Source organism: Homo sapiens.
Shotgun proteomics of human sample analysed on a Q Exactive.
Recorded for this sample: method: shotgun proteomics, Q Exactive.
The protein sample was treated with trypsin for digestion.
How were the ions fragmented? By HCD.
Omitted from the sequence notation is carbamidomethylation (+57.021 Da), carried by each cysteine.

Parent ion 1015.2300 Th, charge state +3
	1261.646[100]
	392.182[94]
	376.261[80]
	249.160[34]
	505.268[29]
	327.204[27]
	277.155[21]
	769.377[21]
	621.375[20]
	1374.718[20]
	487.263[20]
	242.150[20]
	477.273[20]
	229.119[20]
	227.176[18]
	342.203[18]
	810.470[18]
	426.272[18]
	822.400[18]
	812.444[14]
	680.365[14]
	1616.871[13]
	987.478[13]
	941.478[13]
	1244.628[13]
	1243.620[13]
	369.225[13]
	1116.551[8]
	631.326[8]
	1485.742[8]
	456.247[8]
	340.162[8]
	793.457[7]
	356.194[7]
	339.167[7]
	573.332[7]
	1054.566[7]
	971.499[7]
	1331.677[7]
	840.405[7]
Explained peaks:
y5	621.375
y11	1261.646
y11(2+)	631.326
y12	1374.718
b2	277.155
b3	392.182
b4	505.268
y11-17	1244.628
a2	249.160
a4	477.273
internal-II	227.176
internal-DI	229.119
internal-LQ	242.150
internal-NLV	327.204
internal-DII	342.203
internal-LQN	356.194
internal-NLVE	456.247
ID: LYDIILQNLVELLQLPGLEEDKAFQK with an M+1 precursor 0.55
Neutral mass: 3042.668 Da (M+1 peak)